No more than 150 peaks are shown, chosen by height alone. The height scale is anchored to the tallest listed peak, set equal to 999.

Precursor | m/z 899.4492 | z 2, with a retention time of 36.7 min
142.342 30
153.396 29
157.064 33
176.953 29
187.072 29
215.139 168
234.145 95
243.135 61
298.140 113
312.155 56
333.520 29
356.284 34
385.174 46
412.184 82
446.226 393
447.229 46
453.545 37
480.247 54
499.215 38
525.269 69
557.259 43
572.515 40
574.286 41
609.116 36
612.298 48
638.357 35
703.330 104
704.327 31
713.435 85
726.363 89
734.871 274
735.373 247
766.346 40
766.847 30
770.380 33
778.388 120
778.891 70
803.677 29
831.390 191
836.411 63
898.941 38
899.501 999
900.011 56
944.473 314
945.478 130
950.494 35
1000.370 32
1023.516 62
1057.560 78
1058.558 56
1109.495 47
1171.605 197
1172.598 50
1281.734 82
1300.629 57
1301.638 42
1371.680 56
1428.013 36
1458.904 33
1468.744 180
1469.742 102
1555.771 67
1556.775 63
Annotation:
- a2, 215.139
- y2, 234.145
- b2, 243.135
- internal PAE, 298.140
- b3-18, 312.155
- internal SPAE, 385.174
- internal PAEN, 412.184
- y4, 446.226
- y4 M+1, 447.229
- b5-18, 480.247
- internal PAENI, 525.269
- y5-17, 557.259
- y5, 574.286
- internal PAENIL, 638.357
- y6, 703.330
- y6 M+1, 704.327
- y13-17^2, 726.363
- y13^2, 734.871
- y13^2 M+1, 735.373
- y14^2, 778.388
- y14^2 M+1, 778.891
- y7, 831.390
- y8, 944.473
- y8 M+1, 945.478
- b9-17, 950.494
- y9, 1057.560
- y9 M+1, 1058.558
- y10, 1171.605
- y12, 1371.680
- y13, 1468.744
- y13 M+1, 1469.742
- y14, 1555.771
- y14 M+1, 1556.775
Candidate sequences:
1. EISPAENILQEQPDSK [99%]
PTMs: none | Molecular formula: C76H124N20O30 | Error: +2.6 ppm | Cleavages seen: 11 of 15 | Protein: Mitotic checkpoint serine/threonine-protein kinase BUB1 beta (Bub1b, Q9Z1S0) | Position in protein: 500-515 | Taxon: Mus musculus | Observed mass: 1796.884 Da | Residues the ladder does not order: E1-I2, A5-E6, P13-D14, S15-K16

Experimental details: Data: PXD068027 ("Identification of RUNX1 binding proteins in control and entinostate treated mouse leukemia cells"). The sample under study is from Mus musculus. Nuclear lysate anti-RUNX1 immunoprecipitation; chloroform/methanol cleanup, DTT/iodoacetamide, trypsin digestion, C18 cleanup; nano-LC C18 50 cm, 155 min gradient. Experimental condition: strain: CM+ leukemia cells (Cbfb+/56M, Mx1-Cre+), mixed C57BL/6;129S background; material: leukemia cells, nuclear lysate; health: acute myeloid leukemia; treatment: vehicle (DMSO); time: 24 h; extract: anti-RUNX1 immunoprecipitation. Digested with trypsin. Fragmentation: HCD; instrument: Orbitrap Fusion Lumos.